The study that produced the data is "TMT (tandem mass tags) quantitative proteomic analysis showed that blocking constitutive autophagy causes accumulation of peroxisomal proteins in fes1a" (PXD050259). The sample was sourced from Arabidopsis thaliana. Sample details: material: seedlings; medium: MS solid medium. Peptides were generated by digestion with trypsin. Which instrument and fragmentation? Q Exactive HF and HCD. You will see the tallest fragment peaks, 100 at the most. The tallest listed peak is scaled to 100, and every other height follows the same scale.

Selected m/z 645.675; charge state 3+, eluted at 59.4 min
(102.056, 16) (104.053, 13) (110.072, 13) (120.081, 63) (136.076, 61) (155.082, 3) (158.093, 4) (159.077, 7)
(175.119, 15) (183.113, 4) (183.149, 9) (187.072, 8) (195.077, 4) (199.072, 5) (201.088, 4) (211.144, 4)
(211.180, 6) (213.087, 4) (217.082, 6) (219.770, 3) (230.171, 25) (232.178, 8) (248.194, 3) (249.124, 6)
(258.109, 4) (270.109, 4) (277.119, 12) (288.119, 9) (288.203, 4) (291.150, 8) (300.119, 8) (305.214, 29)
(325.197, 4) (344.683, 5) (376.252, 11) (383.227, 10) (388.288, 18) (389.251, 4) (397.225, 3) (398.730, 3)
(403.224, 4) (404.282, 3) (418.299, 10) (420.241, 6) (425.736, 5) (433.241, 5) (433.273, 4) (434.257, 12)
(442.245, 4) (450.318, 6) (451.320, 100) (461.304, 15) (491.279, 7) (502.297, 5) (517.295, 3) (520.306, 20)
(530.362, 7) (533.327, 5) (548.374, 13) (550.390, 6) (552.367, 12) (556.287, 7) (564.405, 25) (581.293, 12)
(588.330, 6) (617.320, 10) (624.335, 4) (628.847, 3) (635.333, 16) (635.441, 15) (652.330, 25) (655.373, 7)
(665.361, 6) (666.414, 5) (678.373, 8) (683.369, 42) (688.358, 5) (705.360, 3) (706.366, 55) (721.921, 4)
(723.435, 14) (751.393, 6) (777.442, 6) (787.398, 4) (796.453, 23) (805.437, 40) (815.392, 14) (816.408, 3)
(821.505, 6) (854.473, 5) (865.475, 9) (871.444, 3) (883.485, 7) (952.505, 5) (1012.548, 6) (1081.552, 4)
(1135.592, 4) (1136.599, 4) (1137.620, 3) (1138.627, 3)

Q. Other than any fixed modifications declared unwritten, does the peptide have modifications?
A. Yes, record a TMTpro tag on the N-terminus and a TMTpro tag on K13.

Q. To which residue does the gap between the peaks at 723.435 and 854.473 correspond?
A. Spacing 131.038 -> methionine (M), residue mass 131.040.

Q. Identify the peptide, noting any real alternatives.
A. [TMTpro]-ADGSAVFEMGNTK[TMTpro] (firm, 99%)

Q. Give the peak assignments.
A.
m/z 102.056: Imm-E
m/z 104.053: Imm-M
m/z 120.081: Imm-F
m/z 305.214: intact tag
m/z 325.197: y3-NH3²⁺
m/z 376.252: b1
m/z 451.320: y1
m/z 491.279: b2
m/z 520.306: a3
m/z 552.367: y2
m/z 617.320: b4-H2O
m/z 635.333: b4
m/z 666.414: y3
m/z 678.373: a5
m/z 688.358: b5-H2O
m/z 706.366: b5
m/z 723.435: y4
m/z 777.442: a6
m/z 805.437: b6
m/z 854.473: y5
m/z 952.505: b7
m/z 1081.552: b8
Probably mixed in: [TMTpro]-AGSYLSETGEAIK[TMTpro], charge 3, m/z 645.36; its peaks: b2 433.273, y2 564.405, y3 635.441, b4 683.369, b5 796.453, y5 821.505, b6 883.485, y8 1138.627